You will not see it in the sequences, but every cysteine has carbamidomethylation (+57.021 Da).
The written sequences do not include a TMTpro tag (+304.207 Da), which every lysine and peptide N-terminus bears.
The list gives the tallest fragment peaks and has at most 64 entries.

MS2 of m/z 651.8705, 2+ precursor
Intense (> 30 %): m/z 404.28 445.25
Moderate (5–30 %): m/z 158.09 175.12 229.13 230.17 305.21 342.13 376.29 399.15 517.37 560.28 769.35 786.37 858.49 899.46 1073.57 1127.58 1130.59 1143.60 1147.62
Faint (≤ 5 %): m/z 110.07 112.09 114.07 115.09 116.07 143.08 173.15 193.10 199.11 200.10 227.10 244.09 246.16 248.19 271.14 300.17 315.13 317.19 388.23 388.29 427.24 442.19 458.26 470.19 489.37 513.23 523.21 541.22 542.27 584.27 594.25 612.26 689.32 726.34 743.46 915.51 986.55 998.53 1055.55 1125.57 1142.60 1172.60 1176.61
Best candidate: VIPEDGAAAR [99%]
Mods: only the fixed ones; Calculated mass: 1301.7264 Da; Mass error: +0.0 ppm; Matched intensity: 76%; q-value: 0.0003
Interpreted peaks: imm. R-NH3 112.09 | AA-CO internal 115.09 | AA internal 143.08 | y1-NH3 158.09 | y1 175.12 | PE-CO internal 199.11 | GAA internal 200.10 | PE internal 227.10 | y2-NH3 229.13 | DGA internal 244.09 | y2 246.16 | GAAA internal 271.14 | y3-NH3 300.17 | intact tag 305.21 | DGAA internal 315.13 | y3 317.19 | PED internal 342.13 | a1 376.29 | y4 388.23 | PEDG internal 399.15 | b1 404.28 | y5 445.25 | PEDGA internal 470.19 | a2 489.37 | b2 517.37 | PEDGAA internal 541.22 | y6-H2O 542.27 | y6 560.28 | y7 689.32 | b4 743.46 | y8-NH3 769.35 | y8 786.37 | b5 858.49 | y9 899.46 | b6 915.51 | b7 986.55

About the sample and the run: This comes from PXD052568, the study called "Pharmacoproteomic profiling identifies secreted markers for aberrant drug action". The biological material was derived from Homo sapiens. Conditions of this sample: strain: HepaRG. Protein digestion was performed with trypsin.